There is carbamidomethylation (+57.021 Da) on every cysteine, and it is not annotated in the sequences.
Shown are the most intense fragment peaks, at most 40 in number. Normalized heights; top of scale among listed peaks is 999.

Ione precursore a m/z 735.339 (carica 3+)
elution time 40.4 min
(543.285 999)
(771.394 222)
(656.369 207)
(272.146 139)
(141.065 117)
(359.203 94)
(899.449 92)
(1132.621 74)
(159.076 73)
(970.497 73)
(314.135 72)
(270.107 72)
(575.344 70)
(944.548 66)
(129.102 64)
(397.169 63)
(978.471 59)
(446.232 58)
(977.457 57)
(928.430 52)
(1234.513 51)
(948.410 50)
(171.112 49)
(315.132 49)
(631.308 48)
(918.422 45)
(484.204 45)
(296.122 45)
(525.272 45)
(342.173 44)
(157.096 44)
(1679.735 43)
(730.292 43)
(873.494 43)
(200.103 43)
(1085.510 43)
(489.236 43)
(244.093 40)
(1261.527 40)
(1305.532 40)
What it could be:
- GTEPTDFGINSDAQDLPSPSR 99%
Calculated monoisotopic mass: 2203.0029 Da | Source protein: Apoptosis regulator ced-9 (ced-9, P41958) | Residues: 33-53 | Species: Caenorhabditis elegans | Measured neutral mass: 2202.995 Da | Residues whose order the peaks leave open: G1-T2, E3-I9, N10-S11, P19-R21
Fragment annotation:
(543.285 999) "y5"
(771.394 222) "y7"
(656.369 207) "y6"
(272.146 139) "y5++"
(141.065 117) "b2-H2O"
(359.203 94) "y3"
(899.449 92) "y8"
(1132.621 74) "unknown"
(159.076 73) "b2"
(970.497 73) "y9"
(314.135 72) "int. PTD"
(270.107 72) "b3-H2O"
(575.344 70) "unknown"
(944.548 66) "unknown"
(129.102 64) "unknown"
(397.169 63) "unknown"
(978.471 59) "unknown"
(446.232 58) "y4"
(977.457 57) "unknown"
(928.430 52) "unknown"
(1234.513 51) "b12"
(948.410 50) "unknown"
(171.112 49) "int. GI"
(315.132 49) "unknown"
(631.308 48) "int. PTDFGI"
(918.422 45) "b9"
(484.204 45) "unknown"
(296.122 45) "int. PTD-H2O"
(525.272 45) "y5-H2O"
(342.173 44) "y3-NH3"
(157.096 44) "unknown"
(1679.735 43) "unknown"
(730.292 43) "b7-H2O"
(873.494 43) "unknown"
(200.103 43) "int. AQ"
(1085.510 43) "y10"
(489.236 43) "unknown"
(244.093 40) "int. QD"
(1261.527 40) "unknown"
(1305.532 40) "b13"

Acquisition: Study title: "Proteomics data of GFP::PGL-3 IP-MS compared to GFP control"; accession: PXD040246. Biological source: Caenorhabditis elegans. Sample details: material: embryos; treatment: heat stress (26 °C); extract: GFP-Trap immunoprecipitation. Digestion enzyme: trypsin. Spectra were acquired by HCD fragmentation; the instrument was Orbitrap Exploris 480.